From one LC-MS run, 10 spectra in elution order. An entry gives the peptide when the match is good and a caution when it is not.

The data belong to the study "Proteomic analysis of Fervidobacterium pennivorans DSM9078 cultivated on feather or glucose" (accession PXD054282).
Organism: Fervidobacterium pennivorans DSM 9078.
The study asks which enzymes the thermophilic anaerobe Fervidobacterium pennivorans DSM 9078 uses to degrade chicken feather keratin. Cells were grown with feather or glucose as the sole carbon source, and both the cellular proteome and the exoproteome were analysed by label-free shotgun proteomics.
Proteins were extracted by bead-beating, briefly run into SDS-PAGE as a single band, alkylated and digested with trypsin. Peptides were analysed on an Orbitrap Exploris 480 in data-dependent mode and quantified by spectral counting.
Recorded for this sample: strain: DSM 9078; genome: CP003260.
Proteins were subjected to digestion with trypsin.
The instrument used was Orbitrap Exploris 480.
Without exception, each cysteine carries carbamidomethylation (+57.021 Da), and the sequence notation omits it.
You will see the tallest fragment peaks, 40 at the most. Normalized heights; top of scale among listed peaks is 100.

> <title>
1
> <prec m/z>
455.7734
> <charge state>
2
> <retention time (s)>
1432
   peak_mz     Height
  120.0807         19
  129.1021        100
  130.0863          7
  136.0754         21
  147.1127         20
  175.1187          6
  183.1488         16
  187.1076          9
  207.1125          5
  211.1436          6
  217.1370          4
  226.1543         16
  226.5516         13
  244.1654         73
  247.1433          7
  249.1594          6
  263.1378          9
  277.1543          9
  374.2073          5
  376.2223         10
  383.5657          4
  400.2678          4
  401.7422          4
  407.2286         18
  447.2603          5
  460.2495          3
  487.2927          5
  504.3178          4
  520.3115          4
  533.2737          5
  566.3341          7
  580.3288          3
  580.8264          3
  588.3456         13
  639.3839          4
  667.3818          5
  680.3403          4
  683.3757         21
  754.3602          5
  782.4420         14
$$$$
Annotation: [(129.1021, "y1-18"), (244.1654, "y2"), (683.3757, "y5"), (136.0754, "imm(Y)"), (147.1127, "y1"), (407.2286, "y3"), (226.1543, "y2-18"), (782.4420, "y6"), (376.2223, "int(VYL)"), (263.1378, "int(VY)"), (277.1543, "int(YL)"), (130.0863, "y1-17"), (211.1436, "b2-17"), (249.1594, "int(YL-28)"), (667.3818, "b5"), (487.2927, "b4-17"), (374.2073, "b3-17"), (447.2603, "precursor-17^2+"), (639.3839, "a5"), (504.3178, "b4"), (520.3115, "y4")]
Top candidate: KVYLYPK, probability 0.99
Matched intensity: 73%
Order taken from the database: none
Another precursor seems to contribute: KFQEFVSTPRK, charge 3, m/z 456.25; its peaks: y3 400.2678, b4 533.2737, y5 588.3456, b5 680.3403

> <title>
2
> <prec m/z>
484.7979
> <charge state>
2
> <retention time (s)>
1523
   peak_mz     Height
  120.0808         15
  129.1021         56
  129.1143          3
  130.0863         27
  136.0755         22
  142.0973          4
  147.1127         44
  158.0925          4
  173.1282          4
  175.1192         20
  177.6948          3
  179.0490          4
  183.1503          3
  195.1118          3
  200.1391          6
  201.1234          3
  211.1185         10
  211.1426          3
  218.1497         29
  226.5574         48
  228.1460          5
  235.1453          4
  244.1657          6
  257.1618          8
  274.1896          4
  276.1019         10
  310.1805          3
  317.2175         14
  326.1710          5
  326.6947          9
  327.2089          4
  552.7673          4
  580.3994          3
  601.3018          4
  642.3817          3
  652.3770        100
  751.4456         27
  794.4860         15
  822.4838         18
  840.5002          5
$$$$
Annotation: [(652.3770, "b6"), (129.1021, "y1-18"), (147.1127, "y1"), (218.1497, "y2"), (130.0863, "y1-17"), (751.4456, "b7"), (822.4838, "b8"), (794.4860, "a8"), (317.2175, "y3"), (211.1185, "b2-17"), (326.6947, "b6^2+"), (200.1391, "y2-18"), (228.1460, "b2"), (326.1710, "int(PLD)"), (642.3817, "y6"), (129.1143, "imm(R)"), (211.1426, "int(PL)"), (183.1503, "int(PL-28)"), (201.1234, "y2-17")]
Top candidate: ARVPLDVAK, probability 0.99
Matched intensity: 67%
Order taken from the database: A1-R2, P4-D6

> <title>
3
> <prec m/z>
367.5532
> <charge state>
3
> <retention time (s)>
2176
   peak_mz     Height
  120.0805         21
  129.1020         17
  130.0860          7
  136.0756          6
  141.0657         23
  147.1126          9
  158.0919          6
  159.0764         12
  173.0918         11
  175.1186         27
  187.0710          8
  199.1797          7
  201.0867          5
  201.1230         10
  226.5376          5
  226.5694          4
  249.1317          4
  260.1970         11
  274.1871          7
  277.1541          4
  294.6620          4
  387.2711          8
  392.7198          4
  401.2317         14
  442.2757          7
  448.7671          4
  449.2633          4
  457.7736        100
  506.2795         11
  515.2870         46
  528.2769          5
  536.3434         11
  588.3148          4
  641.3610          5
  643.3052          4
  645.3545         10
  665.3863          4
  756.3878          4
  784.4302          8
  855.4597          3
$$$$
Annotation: [(120.0805, "imm(F)"), (129.1020, "y1-18"), (260.1970, "y2"), (147.1126, "y1"), (130.0860, "y1-17"), (249.1317, "b2-17")]
Top candidate: KHFLDTVLK, probability 0.90
Matched intensity: 15%
Order taken from the database: K1-V7

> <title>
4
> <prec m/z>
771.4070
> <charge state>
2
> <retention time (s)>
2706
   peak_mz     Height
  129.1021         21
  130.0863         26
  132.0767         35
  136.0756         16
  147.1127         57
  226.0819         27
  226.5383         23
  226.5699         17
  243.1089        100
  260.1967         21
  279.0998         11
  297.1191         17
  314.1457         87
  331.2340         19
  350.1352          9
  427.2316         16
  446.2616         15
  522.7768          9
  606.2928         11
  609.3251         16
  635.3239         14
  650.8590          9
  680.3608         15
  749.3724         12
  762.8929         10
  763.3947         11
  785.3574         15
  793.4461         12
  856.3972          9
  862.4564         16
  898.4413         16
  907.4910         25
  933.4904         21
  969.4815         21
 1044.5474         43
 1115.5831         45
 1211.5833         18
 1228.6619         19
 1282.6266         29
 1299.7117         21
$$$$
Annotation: [(243.1089, "b2"), (314.1457, "b3"), (147.1127, "y1"), (1115.5831, "y10"), (1044.5474, "y9"), (1282.6266, "b12"), (226.0819, "b2-17"), (130.0863, "y1-17"), (907.4910, "y8"), (933.4904, "b9"), (260.1967, "y2"), (1299.7117, "y12"), (129.1021, "y1-18"), (1228.6619, "y11"), (331.2340, "y3"), (1211.5833, "b11"), (297.1191, "b3-17"), (609.3251, "y5"), (862.4564, "b8"), (136.0756, "imm(Y)"), (427.2316, "b4"), (446.2616, "y4"), (680.3608, "y6"), (635.3239, "b6"), (793.4461, "y7"), (749.3724, "b7"), (279.0998, "int(YD)"), (763.3947, "precursor-17^2+ M+1"), (606.2928, "b11^2+"), (762.8929, "precursor-17^2+"), (522.7768, "y9^2+"), (350.1352, "int(AYD)")]
Top candidate: NQALAHNLAYDAIK, probability 0.99
Matched intensity: 84%
Order taken from the database: N1-Q2

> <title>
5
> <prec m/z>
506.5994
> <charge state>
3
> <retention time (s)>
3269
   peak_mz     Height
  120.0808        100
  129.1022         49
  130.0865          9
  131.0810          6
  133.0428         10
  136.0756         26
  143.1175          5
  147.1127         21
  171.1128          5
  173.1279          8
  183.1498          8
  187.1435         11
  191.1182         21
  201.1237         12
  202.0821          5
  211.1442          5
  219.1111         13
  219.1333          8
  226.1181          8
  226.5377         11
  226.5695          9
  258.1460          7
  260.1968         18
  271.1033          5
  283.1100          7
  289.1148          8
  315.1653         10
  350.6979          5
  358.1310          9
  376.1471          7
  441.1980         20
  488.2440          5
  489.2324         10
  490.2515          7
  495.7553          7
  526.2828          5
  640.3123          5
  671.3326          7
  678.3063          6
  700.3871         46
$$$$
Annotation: [(120.0808, "imm(F)"), (129.1022, "y1-18"), (700.3871, "y6"), (147.1127, "y1"), (191.1182, "a2"), (441.1980, "int(PIDD)"), (260.1968, "y2"), (219.1111, "b2"), (130.0865, "y1-17"), (183.1498, "int(IP-28)"), (490.2515, "y4"), (350.6979, "y6^2+"), (211.1442, "int(IP)")]
Top candidate: FAEDNKIPIDDLK, probability 0.90
Matched intensity: 59%
Order taken from the database: F1-A2, E3-I7, P8-I9

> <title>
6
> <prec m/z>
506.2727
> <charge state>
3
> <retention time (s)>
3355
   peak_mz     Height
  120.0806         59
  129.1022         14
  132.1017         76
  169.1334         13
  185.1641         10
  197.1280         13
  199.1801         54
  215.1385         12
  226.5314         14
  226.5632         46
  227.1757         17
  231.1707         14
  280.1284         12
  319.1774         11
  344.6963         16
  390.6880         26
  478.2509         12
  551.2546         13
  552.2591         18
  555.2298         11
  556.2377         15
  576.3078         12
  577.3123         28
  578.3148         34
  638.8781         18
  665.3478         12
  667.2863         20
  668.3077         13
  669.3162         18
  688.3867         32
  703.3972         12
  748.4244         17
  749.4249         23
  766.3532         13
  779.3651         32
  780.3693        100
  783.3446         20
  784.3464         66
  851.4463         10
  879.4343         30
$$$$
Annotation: [(688.3867, "y6"), (344.6963, "y6^2+"), (129.1022, "y1-18"), (478.2509, "y4")]
Top candidate: KNEWASLPLTTEK, probability 0.60

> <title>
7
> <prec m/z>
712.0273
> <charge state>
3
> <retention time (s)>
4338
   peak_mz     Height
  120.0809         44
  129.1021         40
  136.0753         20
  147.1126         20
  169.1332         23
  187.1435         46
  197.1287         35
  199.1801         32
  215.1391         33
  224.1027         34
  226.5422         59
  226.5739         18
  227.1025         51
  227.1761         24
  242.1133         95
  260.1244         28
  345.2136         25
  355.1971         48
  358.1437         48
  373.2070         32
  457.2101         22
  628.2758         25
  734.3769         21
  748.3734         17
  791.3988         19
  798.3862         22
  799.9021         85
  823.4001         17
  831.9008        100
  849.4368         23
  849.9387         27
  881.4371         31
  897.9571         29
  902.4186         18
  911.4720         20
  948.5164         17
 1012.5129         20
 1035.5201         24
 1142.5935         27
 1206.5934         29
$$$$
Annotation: [(831.9008, "y15^2+"), (242.1133, "b3-18"), (799.9021, "y15-64^2+"), (358.1437, "int(PEM)"), (355.1971, "b4-18"), (129.1021, "y1-18"), (373.2070, "b4"), (881.4371, "y16^2+"), (1206.5934, "y11"), (260.1244, "b3"), (1142.5935, "y11-64"), (849.9387, "y16-64^2+ M+1"), (628.2758, "y5"), (345.2136, "a4"), (849.4368, "y16-64^2+"), (798.3862, "y7"), (457.2101, "int(VPEM)"), (911.4720, "y8"), (147.1126, "y1"), (1012.5129, "y9"), (136.0753, "imm(Y)"), (948.5164, "y9-64")]
Top candidate: ASTIVPEMVGHTIAVYNGM(ox)K, probability 0.90
Matched intensity: 60%
Order taken from the database: A1-T3, P6-V9, G10-H11, A14-V15, Y16-M19

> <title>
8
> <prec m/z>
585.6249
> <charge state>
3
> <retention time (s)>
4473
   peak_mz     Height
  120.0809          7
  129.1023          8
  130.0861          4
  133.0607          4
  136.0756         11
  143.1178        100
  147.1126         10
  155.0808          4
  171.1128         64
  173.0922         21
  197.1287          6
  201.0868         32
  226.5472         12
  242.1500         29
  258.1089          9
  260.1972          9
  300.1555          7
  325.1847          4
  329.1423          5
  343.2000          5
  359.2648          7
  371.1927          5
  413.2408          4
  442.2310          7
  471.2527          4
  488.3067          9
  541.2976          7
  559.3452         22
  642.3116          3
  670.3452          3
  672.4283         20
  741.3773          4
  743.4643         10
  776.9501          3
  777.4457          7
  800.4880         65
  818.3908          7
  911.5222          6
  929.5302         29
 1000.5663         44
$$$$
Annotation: [(136.0756, "imm(Y)"), (147.1126, "y1"), (129.1023, "y1-18"), (818.3908, "y7"), (120.0809, "imm(F)"), (130.0861, "y1-17")]
Top candidate: GKNFLDYVDQDIAEK, probability 0.60

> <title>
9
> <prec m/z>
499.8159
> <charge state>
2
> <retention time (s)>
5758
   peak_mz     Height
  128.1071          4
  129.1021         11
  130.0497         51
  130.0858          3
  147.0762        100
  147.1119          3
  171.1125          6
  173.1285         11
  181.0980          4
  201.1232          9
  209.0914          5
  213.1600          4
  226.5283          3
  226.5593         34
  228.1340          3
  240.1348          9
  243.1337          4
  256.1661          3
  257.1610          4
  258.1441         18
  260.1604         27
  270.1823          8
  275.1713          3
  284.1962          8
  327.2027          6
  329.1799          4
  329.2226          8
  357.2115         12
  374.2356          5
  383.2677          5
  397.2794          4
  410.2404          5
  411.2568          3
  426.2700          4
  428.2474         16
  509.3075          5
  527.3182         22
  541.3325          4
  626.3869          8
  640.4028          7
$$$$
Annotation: [(258.1441, "b2"), (357.2115, "b3"), (129.1021, "y1-18"), (240.1348, "b2-18"), (329.2226, "a3"), (541.3325, "b5"), (130.0858, "y1-17"), (147.1119, "y1"), (256.1661, "y5-18^2+")]
Top candidate: KEVLATLPK, probability 0.90
Matched intensity: 16%
Order taken from the database: K1-E2, L4-A5, T6-P8

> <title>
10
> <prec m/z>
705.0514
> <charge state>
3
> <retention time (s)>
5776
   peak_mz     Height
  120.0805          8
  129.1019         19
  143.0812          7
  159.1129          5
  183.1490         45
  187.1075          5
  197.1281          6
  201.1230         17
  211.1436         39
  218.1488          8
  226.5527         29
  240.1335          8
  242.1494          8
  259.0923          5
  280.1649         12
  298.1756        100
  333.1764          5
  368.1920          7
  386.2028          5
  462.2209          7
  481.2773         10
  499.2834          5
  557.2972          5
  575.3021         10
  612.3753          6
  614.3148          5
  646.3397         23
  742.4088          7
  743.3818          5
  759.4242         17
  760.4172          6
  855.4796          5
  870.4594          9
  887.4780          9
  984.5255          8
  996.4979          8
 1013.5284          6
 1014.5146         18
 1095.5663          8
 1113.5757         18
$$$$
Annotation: [(646.3397, "y6"), (129.1019, "y1-18"), (1113.5757, "b10"), (201.1230, "y2-17"), (759.4242, "y7"), (575.3021, "y5"), (887.4780, "y8"), (870.4594, "y8-17"), (218.1488, "y2"), (1095.5663, "b10-18"), (240.1335, "b3-18"), (984.5255, "b9"), (462.2209, "y4"), (742.4088, "b7"), (557.2972, "b10^2+"), (333.1764, "y3"), (159.1129, "a2"), (187.1075, "b2")]
Top candidate: VSALKQDIEELQIALEDAK, probability 0.99
Matched intensity: 35%
Order taken from the database: V1-S2, A3-D7, I8-E9, A18-K19